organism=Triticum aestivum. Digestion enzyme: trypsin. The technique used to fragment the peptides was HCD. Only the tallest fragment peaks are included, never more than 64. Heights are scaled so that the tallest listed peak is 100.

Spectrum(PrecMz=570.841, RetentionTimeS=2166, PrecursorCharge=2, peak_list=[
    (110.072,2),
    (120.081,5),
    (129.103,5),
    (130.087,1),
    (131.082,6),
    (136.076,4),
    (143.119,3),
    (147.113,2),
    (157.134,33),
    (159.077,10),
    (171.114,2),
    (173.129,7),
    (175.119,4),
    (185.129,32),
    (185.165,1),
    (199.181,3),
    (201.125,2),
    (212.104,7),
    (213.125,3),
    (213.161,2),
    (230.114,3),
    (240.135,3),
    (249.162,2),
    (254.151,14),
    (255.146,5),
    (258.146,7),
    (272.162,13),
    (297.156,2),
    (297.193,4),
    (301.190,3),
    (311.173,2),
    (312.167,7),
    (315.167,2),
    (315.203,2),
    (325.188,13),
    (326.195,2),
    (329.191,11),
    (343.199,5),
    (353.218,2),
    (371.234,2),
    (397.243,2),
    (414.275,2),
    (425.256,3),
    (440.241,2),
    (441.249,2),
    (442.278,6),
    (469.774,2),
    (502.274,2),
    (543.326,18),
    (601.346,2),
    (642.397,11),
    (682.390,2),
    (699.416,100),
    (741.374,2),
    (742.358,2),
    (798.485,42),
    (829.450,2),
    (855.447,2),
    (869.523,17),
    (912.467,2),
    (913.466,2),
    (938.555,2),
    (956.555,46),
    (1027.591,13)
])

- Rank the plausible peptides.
  #1 LASAVGVTLGPR, very strong

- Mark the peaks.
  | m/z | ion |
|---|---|
| 956.555 | y10 |
| 798.485 | y8 |
| 157.134 | a2 |
| 185.129 | b2 |
| 543.326 | y5 |
| 254.151 | b3-H2O |
| 1027.591 | y11 |
| 325.188 | b4-H2O |
| 272.162 | b3 |
| 642.397 | y6 |
| 329.191 | y3 |
| 159.077 | internal AS |
| 258.146 | internal SAV |
| 312.167 | y3-NH3 |
| 212.104 | internal ASA-H2O |
| 173.129 | internal VT-CO |
| 442.278 | y4 |
| 131.082 | internal AS-CO |
| 255.146 | y2-NH3 |
| 343.199 | b4 |
| 175.119 | y1 |
| 143.119 | internal AV-CO |
| 230.114 | internal ASA |
| 240.135 | internal SAV-H2O |
| 425.256 | y4-NH3 |
| 315.167 | internal SAVG |
| 315.203 | a4 |
| 171.114 | internal AV |
| 469.774 | y10-H2O(2+) |
| 201.125 | internal VT |
| 682.390 | y7-NH3 |

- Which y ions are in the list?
  y1, y3, y4, y5, y6, y8, y10 and y11.